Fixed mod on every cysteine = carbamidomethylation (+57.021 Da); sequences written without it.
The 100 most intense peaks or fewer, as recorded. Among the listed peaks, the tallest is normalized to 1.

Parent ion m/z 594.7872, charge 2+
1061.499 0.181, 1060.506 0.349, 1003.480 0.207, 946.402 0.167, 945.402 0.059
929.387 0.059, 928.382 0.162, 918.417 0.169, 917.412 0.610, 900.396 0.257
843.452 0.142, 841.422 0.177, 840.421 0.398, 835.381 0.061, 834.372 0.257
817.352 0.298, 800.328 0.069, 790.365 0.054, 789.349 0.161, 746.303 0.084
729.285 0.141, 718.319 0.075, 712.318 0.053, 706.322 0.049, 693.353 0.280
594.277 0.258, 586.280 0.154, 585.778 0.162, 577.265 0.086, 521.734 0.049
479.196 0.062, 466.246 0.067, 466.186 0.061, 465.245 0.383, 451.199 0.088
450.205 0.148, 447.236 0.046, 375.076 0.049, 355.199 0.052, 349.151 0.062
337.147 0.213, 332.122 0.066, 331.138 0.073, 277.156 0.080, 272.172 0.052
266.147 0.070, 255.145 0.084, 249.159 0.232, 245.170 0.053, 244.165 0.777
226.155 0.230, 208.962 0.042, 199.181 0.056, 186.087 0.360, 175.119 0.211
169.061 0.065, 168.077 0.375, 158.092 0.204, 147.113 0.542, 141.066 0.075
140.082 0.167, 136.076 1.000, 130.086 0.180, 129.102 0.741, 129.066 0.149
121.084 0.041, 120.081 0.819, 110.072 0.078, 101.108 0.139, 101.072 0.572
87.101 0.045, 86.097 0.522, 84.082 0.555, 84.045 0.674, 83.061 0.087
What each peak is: [(84.045, "Q-NH3 immonium"), (84.082, "K-NH3 immonium"), (101.072, "a1"), (101.108, "K immonium"), (120.081, "F immonium"), (121.084, "F immonium M+1"), (129.102, "y1-H2O"), (130.086, "y1-NH3"), (136.076, "Y immonium"), (147.113, "y1"), (158.092, "a2"), (168.077, "b2-H2O"), (169.061, "b2-NH3"), (186.087, "b2"), (226.155, "y2-H2O"), (244.165, "y2"), (245.170, "y2 M+1"), (331.138, "b3-H2O"), (332.122, "b3-NH3"), (349.151, "b3"), (355.199, "y3-NH3"), (479.196, "b4-NH3"), (577.265, "y5-NH3"), (585.778, "precursor-H2O++"), (586.280, "precursor-H2O++ M+1"), (693.353, "y6"), (718.319, "a6"), (729.285, "b6-NH3"), (746.303, "b6"), (789.349, "a7"), (800.328, "b7-NH3"), (817.352, "b7"), (840.421, "y7"), (841.422, "y7 M+1"), (917.412, "a8"), (918.417, "a8 M+1"), (928.382, "b8-NH3"), (929.387, "b8-NH3 M+1"), (945.402, "b8"), (1003.480, "y8"), (1060.506, "y9")]
Proposed sequence: QGYFVEAQPK with a sodium ion in place of a proton (+21.982 Da) (unlocalised)
How sure: probable
From protein: Serum amyloid P-component (APCS, P02743)
Protein positions: 140-149

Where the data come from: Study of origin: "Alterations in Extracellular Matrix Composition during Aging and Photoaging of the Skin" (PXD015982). The biological source of the sample is Homo sapiens. The digesting enzyme was trypsin. These spectra were measured on LTQ Orbitrap Velos.